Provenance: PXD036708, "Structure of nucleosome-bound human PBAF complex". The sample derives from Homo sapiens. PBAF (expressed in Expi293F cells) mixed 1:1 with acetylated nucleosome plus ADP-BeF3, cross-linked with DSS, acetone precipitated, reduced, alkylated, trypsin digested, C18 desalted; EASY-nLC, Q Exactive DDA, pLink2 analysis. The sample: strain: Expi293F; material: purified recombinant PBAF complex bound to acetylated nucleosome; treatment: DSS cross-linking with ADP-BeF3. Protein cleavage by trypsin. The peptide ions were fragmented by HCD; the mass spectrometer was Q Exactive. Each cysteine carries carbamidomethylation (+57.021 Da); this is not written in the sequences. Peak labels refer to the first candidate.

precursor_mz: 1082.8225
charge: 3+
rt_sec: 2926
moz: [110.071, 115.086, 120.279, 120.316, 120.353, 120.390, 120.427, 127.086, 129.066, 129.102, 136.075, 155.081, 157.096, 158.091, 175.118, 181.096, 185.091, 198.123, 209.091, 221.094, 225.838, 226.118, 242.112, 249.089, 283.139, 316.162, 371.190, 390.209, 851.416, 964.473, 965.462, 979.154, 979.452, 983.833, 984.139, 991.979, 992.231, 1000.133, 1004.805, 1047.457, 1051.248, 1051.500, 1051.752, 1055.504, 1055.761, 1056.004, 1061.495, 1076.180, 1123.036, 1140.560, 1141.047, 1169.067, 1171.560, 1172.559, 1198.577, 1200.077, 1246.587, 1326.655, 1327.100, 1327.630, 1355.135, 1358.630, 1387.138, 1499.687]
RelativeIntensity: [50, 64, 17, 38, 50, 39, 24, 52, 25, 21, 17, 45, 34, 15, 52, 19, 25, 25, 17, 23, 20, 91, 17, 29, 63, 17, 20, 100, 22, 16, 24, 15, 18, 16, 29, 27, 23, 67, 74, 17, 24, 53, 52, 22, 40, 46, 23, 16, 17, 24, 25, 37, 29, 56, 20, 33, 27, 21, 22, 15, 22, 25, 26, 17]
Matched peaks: 136.075 (imm Y); 158.091 (y1-NH3); 175.118 (y1); 185.091 (b2-CH4SO); 221.094 (a2); 242.112 (internal GPS); 249.089 (b2); 283.139 (internal PQG); 390.209 (y3); 851.416 (y16++); 965.462 (y19++); 1000.133 (y30+++); 1061.495 (precursor-CH4SO+++); 1140.560 (y23-CH4SO++); 1172.559 (y23++); 1198.577 (y12-CH4SO); 1355.135 (y28-CH4SO++); 1358.630 (y27++); 1387.138 (y28++); 1499.687 (y30++)
Peptide candidates:
* M(+15.99)TPQGPSMGPPGYGGNPSVRPGLAQSGM(+15.99)DQSR (prob. 85%)
Formula: C133H212N42O47S3 | Theoretical neutral mass: 3245.4652 Da | Explained intensity: 33% | Bond coverage: 8 of 31 | From protein: SWI/SNF-related matrix-associated actin-dependent regulator of chromatin subfamily D member 1 (SMARCD1, Q96GM5) | Residues: 69-100 | Taxon: Homo sapiens | Precursor neutral mass: 3245.446 Da